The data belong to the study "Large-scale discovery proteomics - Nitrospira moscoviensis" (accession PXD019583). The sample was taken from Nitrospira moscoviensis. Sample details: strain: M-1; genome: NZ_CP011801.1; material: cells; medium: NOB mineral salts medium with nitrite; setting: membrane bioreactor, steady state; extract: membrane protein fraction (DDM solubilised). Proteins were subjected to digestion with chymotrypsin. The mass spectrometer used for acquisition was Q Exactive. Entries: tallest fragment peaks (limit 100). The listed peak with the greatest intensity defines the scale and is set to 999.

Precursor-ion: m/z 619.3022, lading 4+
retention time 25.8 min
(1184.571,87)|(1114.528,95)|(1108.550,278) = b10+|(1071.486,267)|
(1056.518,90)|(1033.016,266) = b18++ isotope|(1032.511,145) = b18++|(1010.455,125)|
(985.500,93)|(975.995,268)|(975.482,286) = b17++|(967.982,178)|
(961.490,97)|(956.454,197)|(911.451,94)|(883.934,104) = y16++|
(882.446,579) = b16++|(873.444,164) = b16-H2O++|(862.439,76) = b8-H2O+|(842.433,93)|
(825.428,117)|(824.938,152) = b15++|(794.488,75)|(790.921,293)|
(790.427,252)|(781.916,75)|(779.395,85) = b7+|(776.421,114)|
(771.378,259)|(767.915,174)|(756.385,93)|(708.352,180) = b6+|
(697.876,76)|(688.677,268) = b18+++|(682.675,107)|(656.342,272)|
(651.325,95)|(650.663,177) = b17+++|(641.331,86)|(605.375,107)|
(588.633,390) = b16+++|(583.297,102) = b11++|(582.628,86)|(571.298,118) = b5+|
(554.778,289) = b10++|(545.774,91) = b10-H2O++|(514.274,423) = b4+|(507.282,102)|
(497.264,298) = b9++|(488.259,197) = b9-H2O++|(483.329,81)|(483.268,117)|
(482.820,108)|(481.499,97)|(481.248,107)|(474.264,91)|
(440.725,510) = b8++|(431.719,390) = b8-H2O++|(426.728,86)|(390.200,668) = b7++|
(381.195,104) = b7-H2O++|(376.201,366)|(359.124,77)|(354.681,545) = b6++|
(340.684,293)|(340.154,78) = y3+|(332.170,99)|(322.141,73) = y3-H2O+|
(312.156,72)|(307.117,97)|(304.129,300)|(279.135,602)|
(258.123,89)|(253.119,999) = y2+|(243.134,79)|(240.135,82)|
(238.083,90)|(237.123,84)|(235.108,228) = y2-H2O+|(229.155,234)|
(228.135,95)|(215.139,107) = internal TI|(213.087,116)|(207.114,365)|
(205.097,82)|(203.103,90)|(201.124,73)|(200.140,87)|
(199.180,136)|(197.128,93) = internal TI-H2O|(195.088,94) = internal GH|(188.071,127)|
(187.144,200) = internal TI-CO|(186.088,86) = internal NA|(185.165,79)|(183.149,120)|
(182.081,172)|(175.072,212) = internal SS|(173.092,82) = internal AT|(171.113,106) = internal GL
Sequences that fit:
* KRNDGHATIN[Deamidated]GLRVDDWNASSF 98%
Modifications: deamidation on N10; Elemental formula: C105H160N34O36; Monoisotopic mass: 2473.1734 Da; Explained intensity: 51%; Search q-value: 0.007; Observed mass: 2473.180 Da